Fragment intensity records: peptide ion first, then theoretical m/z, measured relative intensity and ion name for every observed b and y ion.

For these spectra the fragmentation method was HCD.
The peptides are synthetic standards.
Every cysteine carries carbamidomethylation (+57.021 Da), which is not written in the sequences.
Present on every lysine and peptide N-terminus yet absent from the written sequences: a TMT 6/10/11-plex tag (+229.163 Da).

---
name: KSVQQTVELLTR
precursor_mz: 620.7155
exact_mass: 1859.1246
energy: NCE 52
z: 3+
mz: [175.119, 276.167, 294.218, 337.734, 387.268, 389.251, 451.297, 502.335, 515.326, 565.850, 587.428, 615.385, 631.377, 674.460, 730.446, 773.529, 831.493, 901.587, 959.552, 1029.646]
intensity: [100, 17, 23, 45, 45, 13, 63, 33, 49, 20, 23, 6, 10, 11, 7, 7, 4, 6, 2, 3]
ion: ["y(1)", "y(2)", "b(1)++", "b(2)++", "b(3)++", "y(3)", "b(4)++", "y(4)", "b(5)++", "b(6)++", "b(1)", "b(7)++", "y(5)", "b(2)", "y(6)", "b(3)", "y(7)", "b(4)", "y(8)", "b(5)"]

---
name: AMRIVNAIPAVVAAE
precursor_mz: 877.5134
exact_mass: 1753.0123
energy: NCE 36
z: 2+
mz: [148.060, 219.098, 290.135, 301.207, 389.203, 493.294, 549.836, 588.349, 598.363, 633.881, 656.361, 683.416, 732.950, 768.468, 803.987, 914.544, 985.581, 1098.666, 1266.755, 1365.824]
intensity: [9, 10, 3, 1, 2, 22, 57, 1, 22, 100, 3, 78, 32, 14, 2, 2, 11, 28, 5, 5]
ion: ["y(1)", "y(2)", "y(3)", "b(1)", "y(4)", "b(7)++", "b(8)++", "b(3)", "b(9)++", "b(10)++", "y(7)", "b(11)++", "b(12)++", "b(13)++", "b(14)++", "b(6)", "b(7)", "b(8)", "b(10)", "b(11)"]

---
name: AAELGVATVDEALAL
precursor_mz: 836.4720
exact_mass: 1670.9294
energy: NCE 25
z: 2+
mz: [203.139, 301.207, 316.223, 501.287, 614.371, 671.393, 770.461, 841.498, 942.546, 1041.614, 1156.641, 1285.684, 1356.721]
intensity: [11, 3, 8, 11, 13, 11, 100, 82, 45, 37, 11, 11, 29]
ion: ["y(2)", "b(1)", "y(3)", "b(3)", "b(4)", "b(5)", "b(6)", "b(7)", "b(8)", "b(9)", "b(10)", "b(11)", "b(12)"]

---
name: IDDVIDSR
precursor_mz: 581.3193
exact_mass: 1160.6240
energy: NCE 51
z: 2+
mz: [175.119, 262.151, 343.254, 377.178, 458.281, 490.262, 573.308, 589.330, 672.377, 704.357]
intensity: [36, 100, 7, 3, 18, 2, 71, 6, 6, 2]
ion: ["y(1)", "y(2)", "b(1)", "y(3)", "b(2)", "y(4)", "b(3)", "y(5)", "b(4)", "y(6)"]

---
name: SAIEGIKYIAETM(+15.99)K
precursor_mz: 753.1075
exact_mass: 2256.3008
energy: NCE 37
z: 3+
mz: [317.202, 376.276, 388.239, 501.323, 523.311, 579.368, 624.359, 630.366, 660.900, 687.387, 717.442, 752.961, 800.472, 814.478, 817.482, 824.439, 868.006, 879.000, 937.523, 941.523, 1100.586, 1882.040]
intensity: [56, 84, 68, 68, 12, 92, 16, 72, 100, 40, 92, 72, 44, 8, 44, 24, 12, 8, 12, 20, 12, 8]
ion: ["b(1)", "y(1)", "b(2)", "b(3)", "y(2)", "b(7)++", "y(3)", "b(4)", "b(8)++", "b(5)", "b(9)++", "b(10)++", "b(6)", "y(10)++", "b(11)++", "y(5)", "b(12)++", "y(11)++", "y(6)", "b(13)++", "y(7)", "b(13)"]